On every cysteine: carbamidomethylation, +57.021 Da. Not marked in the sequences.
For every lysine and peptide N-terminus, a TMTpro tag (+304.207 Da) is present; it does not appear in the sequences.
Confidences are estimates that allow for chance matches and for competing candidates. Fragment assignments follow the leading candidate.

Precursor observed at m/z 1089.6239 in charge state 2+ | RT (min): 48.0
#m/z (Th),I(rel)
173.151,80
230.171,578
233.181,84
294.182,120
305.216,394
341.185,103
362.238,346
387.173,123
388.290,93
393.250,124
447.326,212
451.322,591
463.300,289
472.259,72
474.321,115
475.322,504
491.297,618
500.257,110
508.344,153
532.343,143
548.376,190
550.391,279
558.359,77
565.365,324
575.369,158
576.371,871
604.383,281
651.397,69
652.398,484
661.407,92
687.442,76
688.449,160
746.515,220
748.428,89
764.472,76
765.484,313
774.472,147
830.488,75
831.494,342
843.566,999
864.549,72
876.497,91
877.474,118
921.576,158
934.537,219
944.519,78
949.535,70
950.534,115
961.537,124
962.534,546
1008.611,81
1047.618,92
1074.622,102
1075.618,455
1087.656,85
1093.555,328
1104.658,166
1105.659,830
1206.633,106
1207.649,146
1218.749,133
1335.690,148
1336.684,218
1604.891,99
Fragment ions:
mz,ion
451.322,y1
550.391,y2
746.515,y4
843.566,y5
651.397,y9++
491.297,b1
604.383,b2
661.407,b3
748.428,b4
877.474,b5
1093.555,b7
1206.633,b8
1335.690,b9
463.300,a1
294.182,int(PPV)
393.250,int(PPVV)
305.216,intact tag
1336.684,b9 isotope
Proposed peptide: WIGSETDLEPPVVK (prob. 99%)
Elemental formula: C88[13C]14H162N18[15N]4O29 | Calculated mass: 2177.2229 Da | Precursor mass error: +4.7 ppm | Intensity explained: 34% | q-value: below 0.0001 | Observed mass: 2177.233 Da

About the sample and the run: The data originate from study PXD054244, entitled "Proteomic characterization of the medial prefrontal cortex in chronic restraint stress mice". Sample: Mus musculus. Conditions of this sample: material: medial prefrontal cortex. Protein cleavage by trypsin. Instrument | Orbitrap Fusion Lumos.